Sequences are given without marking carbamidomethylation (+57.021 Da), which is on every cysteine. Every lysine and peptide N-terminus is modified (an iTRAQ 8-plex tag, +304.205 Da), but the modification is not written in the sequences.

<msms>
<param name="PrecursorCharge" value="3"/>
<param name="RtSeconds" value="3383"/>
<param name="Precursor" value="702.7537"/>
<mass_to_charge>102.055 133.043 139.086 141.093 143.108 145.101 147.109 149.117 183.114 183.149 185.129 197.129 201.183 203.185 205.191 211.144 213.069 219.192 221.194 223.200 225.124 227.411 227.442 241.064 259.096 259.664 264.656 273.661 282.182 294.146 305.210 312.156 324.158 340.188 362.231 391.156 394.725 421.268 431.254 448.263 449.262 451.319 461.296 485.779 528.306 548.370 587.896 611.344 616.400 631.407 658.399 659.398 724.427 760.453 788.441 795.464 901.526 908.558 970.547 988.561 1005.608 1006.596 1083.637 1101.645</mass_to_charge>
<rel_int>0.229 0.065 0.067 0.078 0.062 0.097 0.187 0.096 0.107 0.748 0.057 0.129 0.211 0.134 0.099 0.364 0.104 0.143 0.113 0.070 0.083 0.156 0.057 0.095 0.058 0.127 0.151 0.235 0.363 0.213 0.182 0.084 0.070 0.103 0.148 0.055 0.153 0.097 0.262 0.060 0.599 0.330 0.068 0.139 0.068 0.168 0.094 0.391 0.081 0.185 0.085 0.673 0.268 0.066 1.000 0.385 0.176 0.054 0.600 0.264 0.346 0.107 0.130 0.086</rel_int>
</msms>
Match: GSPIEISLPIALCK
Match confidence: confident, 99%
Alternative assignments: none
PTMs: only the fixed ones
Theoretical neutral mass: 2105.2380 Da
Precursor error: +0.6 ppm
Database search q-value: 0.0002
Observed mass: 2105.239 Da
Matched peaks:
451.319: y1
611.344: y2
724.427: y3
795.464: y4
908.558: y5
1005.608: y6
362.231: b1
449.262: b2
659.398: b4
788.441: b5
901.526: b6
988.561: b7
1101.645: b8
431.254: b2-H2O
528.306: b3-H2O
970.547: b7-H2O
1083.637: b8-H2O
421.268: a2
631.407: a4
183.149: int(PI-CO)
185.129: int(IA)
211.144: int(PI)
282.182: int(PIA)
102.055: imm(E)
133.043: imm(C(cam))
305.210: cleaved tag

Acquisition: Taxonomy: Capra hircus. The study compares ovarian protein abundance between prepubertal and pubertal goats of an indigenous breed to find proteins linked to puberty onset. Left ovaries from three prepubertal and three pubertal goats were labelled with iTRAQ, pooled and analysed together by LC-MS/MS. Sample conditions: strain: Anhui white goat; material: ovary; itraq mix: prepubertal and pubertal ovaries. The peptides result from digestion with trypsin. Spectra from Q Exactive HF.